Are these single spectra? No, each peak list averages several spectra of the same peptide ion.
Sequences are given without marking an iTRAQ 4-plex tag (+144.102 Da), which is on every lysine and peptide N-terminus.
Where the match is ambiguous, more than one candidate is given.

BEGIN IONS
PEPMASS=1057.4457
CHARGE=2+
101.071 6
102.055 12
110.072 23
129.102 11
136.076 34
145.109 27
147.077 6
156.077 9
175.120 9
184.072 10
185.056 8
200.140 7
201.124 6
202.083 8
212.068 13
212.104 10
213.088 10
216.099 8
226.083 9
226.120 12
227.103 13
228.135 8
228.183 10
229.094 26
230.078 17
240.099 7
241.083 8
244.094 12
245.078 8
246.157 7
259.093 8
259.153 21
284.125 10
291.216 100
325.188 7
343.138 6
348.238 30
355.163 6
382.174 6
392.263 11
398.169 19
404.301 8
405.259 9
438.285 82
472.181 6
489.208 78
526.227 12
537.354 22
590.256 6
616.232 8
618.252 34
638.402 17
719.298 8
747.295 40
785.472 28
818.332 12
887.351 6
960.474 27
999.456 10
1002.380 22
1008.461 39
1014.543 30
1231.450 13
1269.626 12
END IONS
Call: NDDEEAS(ph)DGGDFTVFK, probability 0.99
Chemical formula: C81[13C]6H129N20[15N]2O37P | Calculated monoisotopic mass: 2112.8769 Da | Share of listed intensity explained: 60% | Bonds covered: 11 of 15 | Order taken from the database: S7-D8, G9-D11
Ions assigned:
- imm(E), 102.06
- intact tag, 145.11
- internal TV, 201.12
- internal DGG, 230.08
- internal EE-H2O, 241.08
- internal DE, 245.08
- internal EE, 259.09
- b1, 259.15
- y1, 291.22
- y2, 438.29
- b3-NH3, 472.18
- b3, 489.21
- y3, 537.35
- a4, 590.26
- b4, 618.25
- y4, 638.40
- a5, 719.30
- b5, 747.30
- y5, 785.47
- b6, 818.33
- b7-H3PO4, 887.35
- b8-H3PO4, 1002.38
- precursor-H3PO4^2, 1008.46
- y8, 1014.54
- b11-H3PO4, 1231.45
- y11-H3PO4, 1269.63

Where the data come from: Species sampled: Plasmodium falciparum. Dissociation method: HCD.